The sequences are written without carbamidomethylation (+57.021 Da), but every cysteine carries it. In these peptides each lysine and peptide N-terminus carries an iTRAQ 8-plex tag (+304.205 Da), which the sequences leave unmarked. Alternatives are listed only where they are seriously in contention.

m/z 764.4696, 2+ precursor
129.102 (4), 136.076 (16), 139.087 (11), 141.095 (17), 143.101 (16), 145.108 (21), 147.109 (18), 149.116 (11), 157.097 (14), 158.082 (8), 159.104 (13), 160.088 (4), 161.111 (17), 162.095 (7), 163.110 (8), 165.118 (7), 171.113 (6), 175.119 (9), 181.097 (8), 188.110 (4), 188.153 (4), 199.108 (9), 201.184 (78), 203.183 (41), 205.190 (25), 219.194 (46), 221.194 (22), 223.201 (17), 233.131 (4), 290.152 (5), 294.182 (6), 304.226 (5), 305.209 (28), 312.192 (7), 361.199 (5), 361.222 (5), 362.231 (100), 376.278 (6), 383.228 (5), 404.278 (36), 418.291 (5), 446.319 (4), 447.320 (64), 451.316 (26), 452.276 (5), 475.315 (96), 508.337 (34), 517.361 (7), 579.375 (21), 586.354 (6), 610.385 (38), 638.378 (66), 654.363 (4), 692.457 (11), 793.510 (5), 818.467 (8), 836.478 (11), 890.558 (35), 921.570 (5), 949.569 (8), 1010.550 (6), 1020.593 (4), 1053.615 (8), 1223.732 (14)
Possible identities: {"GLYPTLAGK": "confident"}
Mods: only the fixed ones; Molecular formula: C57[13C]14H118N16[15N]2O18; Share of listed intensity explained: 54%; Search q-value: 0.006; From protein: Photosystem II extrinsic protein U, chloroplastic (psbU, Q84XB6); Location: 86-94; Peptide ends: one end was not made by the enzyme; Order not shown by the fragments: none
Peak annotations: immonium Y at 136.076, int PT-CO at 171.113, int PT-H2O at 181.097, int PT at 199.108, int PTL-H2O at 294.182, intact tag at 305.209, int PTL at 312.192, b1 at 362.231, int PTLA at 383.228, a2 at 447.320, y1 at 451.316, b2 at 475.315, y2 at 508.337, y3 at 579.375, a3 at 610.385, b3 at 638.378, y4 at 692.457, y5 at 793.510, b5-H2O at 818.467, b5 at 836.478, y6 at 890.558, a6 at 921.570, b6 at 949.569, b7 at 1020.593, y7 at 1053.615

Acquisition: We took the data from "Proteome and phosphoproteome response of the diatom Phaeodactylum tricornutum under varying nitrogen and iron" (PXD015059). The sample was prepared from Phaeodactylum tricornutum. Sample details: material: cells. Peptides were generated by digestion with trypsin. Source instrument: LTQ Orbitrap Velos.